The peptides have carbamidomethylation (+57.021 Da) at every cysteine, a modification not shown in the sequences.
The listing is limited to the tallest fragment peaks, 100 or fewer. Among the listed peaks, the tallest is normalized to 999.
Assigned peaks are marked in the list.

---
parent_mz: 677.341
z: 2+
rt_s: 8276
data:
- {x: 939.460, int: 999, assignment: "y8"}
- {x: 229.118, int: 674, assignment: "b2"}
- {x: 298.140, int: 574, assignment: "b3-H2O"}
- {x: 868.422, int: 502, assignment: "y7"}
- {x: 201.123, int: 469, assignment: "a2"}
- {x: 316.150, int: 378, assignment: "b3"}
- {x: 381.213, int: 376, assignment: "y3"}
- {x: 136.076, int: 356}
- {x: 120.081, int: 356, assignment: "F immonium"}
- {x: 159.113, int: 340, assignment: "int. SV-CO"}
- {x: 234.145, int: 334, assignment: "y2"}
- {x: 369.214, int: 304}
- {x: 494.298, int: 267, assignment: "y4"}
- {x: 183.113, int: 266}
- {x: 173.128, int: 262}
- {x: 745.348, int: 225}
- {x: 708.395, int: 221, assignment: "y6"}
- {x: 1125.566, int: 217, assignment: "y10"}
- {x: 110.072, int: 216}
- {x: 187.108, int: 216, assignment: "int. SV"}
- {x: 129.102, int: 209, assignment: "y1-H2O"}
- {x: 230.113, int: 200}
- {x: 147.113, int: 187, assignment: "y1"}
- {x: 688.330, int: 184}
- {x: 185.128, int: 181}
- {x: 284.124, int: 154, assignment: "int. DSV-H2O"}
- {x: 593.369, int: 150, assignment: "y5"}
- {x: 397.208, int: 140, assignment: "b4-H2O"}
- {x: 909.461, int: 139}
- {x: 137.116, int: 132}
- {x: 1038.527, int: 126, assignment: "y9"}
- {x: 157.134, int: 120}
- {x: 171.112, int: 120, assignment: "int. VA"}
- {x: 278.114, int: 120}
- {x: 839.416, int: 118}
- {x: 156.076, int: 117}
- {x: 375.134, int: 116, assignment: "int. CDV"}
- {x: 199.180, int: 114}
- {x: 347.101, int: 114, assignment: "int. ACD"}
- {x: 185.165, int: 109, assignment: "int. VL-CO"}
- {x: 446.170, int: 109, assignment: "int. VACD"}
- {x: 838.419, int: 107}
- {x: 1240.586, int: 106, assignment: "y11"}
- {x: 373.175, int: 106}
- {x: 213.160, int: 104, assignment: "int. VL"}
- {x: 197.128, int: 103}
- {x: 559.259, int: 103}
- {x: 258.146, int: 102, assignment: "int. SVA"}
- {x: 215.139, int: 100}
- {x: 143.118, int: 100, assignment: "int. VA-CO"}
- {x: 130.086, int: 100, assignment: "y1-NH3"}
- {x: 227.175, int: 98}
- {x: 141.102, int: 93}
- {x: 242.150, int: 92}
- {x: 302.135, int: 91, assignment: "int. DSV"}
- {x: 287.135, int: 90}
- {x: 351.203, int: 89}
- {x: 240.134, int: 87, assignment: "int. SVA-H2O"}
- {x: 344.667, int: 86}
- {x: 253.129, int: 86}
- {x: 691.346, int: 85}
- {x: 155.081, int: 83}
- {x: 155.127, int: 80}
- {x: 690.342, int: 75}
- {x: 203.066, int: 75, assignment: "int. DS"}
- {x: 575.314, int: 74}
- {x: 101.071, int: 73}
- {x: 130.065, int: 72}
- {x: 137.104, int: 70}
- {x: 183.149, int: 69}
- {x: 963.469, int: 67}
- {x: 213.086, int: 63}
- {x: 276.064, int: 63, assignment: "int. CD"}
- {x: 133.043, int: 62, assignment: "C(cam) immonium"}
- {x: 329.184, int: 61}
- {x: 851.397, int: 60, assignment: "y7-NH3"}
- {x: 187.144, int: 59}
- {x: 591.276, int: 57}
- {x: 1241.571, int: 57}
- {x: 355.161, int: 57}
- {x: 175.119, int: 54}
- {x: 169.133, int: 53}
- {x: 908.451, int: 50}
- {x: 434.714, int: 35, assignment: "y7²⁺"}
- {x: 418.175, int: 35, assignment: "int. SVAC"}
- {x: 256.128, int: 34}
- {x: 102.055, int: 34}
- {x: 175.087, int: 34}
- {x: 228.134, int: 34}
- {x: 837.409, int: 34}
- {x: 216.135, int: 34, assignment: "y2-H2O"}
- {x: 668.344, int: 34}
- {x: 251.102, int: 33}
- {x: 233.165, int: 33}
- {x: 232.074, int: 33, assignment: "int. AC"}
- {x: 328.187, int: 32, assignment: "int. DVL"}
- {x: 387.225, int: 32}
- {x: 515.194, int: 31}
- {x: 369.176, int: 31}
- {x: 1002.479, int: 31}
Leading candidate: LDSVACDVLFSK (prob. 99%)
Mods: only the fixed ones
Molecular formula: C59H96N14O20S
Calculated monoisotopic mass: 1352.6646 Da
Explained intensity: 59%
Bonds covered: 11 of 11
Source protein: E3 ubiquitin-protein ligase UBR4 (UBR4, Q5T4S7)
Precursor neutral mass: 1352.667 Da

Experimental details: The biological material was derived from Homo sapiens. Conditions of this sample: material: formalin-fixed paraffin-embedded tumor tissue; clinical group: diffuse large B-cell lymphoma; mixed: patient tumor and super-SILAC cell line standard; extract: tryptic peptides, strong anion exchange fractionation. Enzyme: trypsin. Which fragmentation method? HCD.